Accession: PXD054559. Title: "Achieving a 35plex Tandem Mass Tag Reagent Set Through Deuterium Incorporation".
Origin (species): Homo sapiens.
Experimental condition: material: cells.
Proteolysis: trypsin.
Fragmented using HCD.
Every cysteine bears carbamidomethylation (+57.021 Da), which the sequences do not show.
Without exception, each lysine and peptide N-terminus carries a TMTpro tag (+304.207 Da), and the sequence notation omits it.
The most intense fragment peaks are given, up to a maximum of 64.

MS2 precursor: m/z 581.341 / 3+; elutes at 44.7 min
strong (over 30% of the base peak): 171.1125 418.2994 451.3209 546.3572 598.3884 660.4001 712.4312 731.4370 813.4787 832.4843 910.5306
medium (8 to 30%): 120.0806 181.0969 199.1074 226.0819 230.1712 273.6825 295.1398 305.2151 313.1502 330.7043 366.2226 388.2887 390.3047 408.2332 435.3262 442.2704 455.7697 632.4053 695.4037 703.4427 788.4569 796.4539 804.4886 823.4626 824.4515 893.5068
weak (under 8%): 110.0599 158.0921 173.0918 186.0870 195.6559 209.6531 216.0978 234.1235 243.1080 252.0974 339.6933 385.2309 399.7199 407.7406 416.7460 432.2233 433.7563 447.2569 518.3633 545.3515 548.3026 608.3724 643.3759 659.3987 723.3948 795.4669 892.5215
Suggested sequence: LQNATPTNFK
Est. probability: 0.99
Modifications: only the fixed ones | Formula: C66[13C]14H130N16[15N]4O22 | Calculated monoisotopic mass: 1741.0020 Da | Bonds covered: 9 of 9 | Species: Homo sapiens
Fragment matches: b3 660.4001, b2 546.3572, y1 451.3209, b1 418.2994, b4 731.4370, y2 598.3884, y3 712.4312, y5 910.5306, b5 832.4843, y4 813.4787, int TP-28 171.1125, cleaved tag 305.2151, int TP 199.1074, a4 703.4427, a1 390.3047, int PTN 313.1502, int TP-18 181.0969, F immonium 120.0806, a5 804.4886, int PTN-18 295.1398, y3-17 695.4037, a3 632.4053, y5^2 455.7697, y4-17 796.4539, y5-17 893.5068, int TN 216.0978, int AT 173.0918, y5-17^2 447.2569, b3-17 643.3759, a2 518.3633, y5-18 892.5215, y4-18 795.4669, int QN 243.1080, int NA 186.0870, int NA-28 158.0921